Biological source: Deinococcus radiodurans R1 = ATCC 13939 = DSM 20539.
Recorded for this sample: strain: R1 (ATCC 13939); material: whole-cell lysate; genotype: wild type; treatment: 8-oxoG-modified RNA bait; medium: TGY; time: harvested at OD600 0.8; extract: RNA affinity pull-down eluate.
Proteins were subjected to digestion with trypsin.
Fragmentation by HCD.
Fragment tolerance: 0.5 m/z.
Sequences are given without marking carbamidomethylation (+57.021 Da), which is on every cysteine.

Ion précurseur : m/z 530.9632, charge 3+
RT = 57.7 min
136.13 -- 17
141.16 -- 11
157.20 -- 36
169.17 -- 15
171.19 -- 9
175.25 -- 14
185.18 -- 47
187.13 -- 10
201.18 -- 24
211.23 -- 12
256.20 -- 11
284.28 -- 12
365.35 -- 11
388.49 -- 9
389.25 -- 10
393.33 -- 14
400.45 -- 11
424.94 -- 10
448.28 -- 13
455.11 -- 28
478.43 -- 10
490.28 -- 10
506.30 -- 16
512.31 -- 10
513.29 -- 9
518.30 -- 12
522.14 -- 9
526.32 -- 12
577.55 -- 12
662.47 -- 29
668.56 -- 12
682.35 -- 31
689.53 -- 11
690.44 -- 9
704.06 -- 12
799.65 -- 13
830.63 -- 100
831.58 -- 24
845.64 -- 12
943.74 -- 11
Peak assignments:
175.25 → y1
662.47 → y5
830.63 → y7
943.74 → y8
668.56 → y12^2
704.06 → y13^2
185.18 → b2
256.20 → b3
448.28 → y3-H2O
157.20 → a2 or y1-H2O
136.13 → Imm-Y
831.58 → y7 13C
Peptide call: LAAPSAHLPAPVQYR
Probability: 99%
Competing matches: none found
Modifications: none
Precursor error: -0.0 ppm
Matched intensity: 47%
Bonds covered: 6 of 14
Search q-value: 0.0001
Organism: Deinococcus radiodurans
Observed mass: 1589.868 Da
Order not fixed by the main ion series: L1-A2, P4-H7, P9-A10, P11-Y14